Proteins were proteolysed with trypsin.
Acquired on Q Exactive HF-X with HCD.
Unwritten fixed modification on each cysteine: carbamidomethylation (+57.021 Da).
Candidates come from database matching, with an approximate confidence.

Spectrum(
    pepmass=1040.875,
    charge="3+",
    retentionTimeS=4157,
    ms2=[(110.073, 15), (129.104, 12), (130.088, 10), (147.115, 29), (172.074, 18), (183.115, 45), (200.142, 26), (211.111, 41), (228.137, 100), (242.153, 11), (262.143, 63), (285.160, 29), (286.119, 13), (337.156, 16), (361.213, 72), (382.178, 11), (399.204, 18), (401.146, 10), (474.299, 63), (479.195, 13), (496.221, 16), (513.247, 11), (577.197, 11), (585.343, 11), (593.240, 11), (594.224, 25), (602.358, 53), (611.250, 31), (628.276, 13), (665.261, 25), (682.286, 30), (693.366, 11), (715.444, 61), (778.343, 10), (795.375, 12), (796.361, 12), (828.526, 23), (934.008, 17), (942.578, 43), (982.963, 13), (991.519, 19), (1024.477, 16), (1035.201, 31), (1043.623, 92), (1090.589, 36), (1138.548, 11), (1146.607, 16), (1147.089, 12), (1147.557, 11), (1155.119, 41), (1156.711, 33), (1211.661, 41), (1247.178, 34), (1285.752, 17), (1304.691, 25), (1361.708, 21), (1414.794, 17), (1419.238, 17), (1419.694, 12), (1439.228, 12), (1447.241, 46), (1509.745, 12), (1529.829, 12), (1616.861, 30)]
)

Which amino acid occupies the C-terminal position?
K, that is, lysine.

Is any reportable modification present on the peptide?
No, there is none to report.

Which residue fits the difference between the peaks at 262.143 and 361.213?
Delta = 99.070; match: valine (V) (residue mass 99.068).

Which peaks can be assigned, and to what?
* 110.073 = immonium H
* 129.104 = y1-H2O
* 130.088 = y1-NH3
* 147.115 = y1
* 172.074 = int(NG)
* 200.142 = a2
* 211.111 = b2-NH3
* 228.137 = b2
* 242.153 = int(LQ)
* 262.143 = y2
* 285.160 = b3
* 286.119 = int(NGN)
* 361.213 = y3
* 382.178 = b4-NH3
* 399.204 = b4
* 401.146 = int(GNND)
* 474.299 = y4
* 496.221 = b5-NH3
* 513.247 = b5
* 602.358 = y5
* 611.250 = b6-NH3
* 628.276 = b6
* 682.286 = b7-NH3
* 715.444 = y6
* 795.375 = b8-NH3
* 828.526 = y7
* 934.008 = y16^2
* 942.578 = y8
* 982.963 = b18^2
* 991.519 = y17^2
* 1035.201 = p-NH3^3
* 1043.623 = y9
* 1090.589 = y19^2
* 1146.607 = y20-NH3^2
* 1155.119 = y20^2
* 1156.711 = y10
* 1211.661 = y21^2
* 1247.178 = y22^2
* 1285.752 = y11
* 1304.691 = y23^2
* 1361.708 = y24^2
* 1414.794 = y12
* 1447.241 = y26^2
* 1529.829 = y13
* 1616.861 = y14

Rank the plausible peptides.
LNGNNDALEVVDHLSDEEITNLLQIVDK
P(correct): 99%

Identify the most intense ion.
Assignment for m/z 228.137: b2, i.e. the first 2 residues (LN), charge 1+.